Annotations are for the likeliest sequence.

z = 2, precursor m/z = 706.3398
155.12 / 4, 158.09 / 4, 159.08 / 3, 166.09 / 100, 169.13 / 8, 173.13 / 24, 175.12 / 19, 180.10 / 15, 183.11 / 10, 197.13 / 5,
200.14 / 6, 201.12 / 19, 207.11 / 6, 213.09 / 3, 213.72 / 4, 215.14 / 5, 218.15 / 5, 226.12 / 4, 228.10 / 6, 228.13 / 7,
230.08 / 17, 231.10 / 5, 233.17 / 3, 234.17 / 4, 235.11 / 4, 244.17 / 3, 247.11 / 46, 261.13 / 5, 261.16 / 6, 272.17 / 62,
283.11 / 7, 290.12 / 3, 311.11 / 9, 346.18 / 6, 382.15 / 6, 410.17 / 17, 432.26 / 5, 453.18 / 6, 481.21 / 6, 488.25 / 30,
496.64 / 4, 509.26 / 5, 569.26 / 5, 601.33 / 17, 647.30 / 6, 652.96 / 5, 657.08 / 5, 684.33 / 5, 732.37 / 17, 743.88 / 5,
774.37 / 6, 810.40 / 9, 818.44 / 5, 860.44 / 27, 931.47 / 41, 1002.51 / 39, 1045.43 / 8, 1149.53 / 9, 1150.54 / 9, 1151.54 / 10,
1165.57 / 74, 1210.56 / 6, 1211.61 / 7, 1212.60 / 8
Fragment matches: 175.12 (y1+ +R) | 272.17 (y2+ +P) | 860.44 (y7+) | 931.47 (y8+ +A) | 1002.51 (y9+ +A) | 1165.57 (y10+ +Y) | 247.11 (b2+ +VM[+15.9949]) | 410.17 (b3+ +Y) | 481.21 (b4+ +A) | 158.09 (y1-NH3+) | 183.11 (b2-CH4SO+) | 346.18 (b3-CH4SO+) | 488.25 (b5-CH4SO+) | 382.15 (int M[+15.9949]YA) | 453.18 (int M[+15.9949]YAA)
ID: VM[+15.9949]YAAEMLSQPR [99%]
Theoretical neutral mass: 1410.6636 Da | Precursor error: +1.1 ppm | Backbone bonds with an ion: 6 of 11

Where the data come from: The proteins were cleaved with trypsin. Mass spectrometer: Q Exactive. Fragmentation method: HCD.